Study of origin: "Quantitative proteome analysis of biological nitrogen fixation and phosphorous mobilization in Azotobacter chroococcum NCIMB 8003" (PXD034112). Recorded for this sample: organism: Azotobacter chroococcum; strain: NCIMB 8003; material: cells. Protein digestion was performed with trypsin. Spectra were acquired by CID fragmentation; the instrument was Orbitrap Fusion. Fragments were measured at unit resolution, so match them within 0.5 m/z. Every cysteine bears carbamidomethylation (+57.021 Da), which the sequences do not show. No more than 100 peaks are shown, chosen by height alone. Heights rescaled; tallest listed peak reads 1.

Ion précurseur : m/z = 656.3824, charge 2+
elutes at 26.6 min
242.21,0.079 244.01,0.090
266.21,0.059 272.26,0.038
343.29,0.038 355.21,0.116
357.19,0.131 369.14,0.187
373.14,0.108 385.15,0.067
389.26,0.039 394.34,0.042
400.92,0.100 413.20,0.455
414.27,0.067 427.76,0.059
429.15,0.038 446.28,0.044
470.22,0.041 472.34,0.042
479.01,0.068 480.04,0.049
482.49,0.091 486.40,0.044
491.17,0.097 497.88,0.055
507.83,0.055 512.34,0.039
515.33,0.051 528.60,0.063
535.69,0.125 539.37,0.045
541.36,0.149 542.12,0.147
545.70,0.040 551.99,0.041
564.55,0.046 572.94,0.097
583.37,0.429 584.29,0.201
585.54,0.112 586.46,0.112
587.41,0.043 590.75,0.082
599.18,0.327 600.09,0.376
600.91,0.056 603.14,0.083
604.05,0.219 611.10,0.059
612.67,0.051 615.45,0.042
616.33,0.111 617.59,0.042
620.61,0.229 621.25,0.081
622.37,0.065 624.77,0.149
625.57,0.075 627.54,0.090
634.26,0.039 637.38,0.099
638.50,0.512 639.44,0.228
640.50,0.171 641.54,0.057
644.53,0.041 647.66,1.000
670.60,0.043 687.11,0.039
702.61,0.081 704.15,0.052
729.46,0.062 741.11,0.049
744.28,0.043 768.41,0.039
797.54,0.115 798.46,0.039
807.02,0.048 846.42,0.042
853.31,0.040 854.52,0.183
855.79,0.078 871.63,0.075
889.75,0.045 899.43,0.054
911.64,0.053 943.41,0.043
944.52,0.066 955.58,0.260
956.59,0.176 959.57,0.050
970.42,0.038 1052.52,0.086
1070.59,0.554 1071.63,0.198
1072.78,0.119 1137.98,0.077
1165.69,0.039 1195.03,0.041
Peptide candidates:
1. IKDTGTITLGHR (prob. 99%)
Theoretical neutral mass: 1310.7306 Da | Bond coverage: 8 of 11 | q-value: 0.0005 | Stretches of unproven order: T8-L9, G10-R12
Interpreted peaks: b2 (242.21), b3 (357.19), y3 (369.14), y8++ (427.76), b5 (515.33), y5 (583.37), y5 13C (584.29), y11++ (600.09), b6 (616.33), prec-H2O++ (647.66), b7 (729.46), y7 (797.54), y7 13C (798.46), y8 (854.52), y9 (955.58), y9 13C (956.59), y10 (1070.59), y10 13C (1071.63)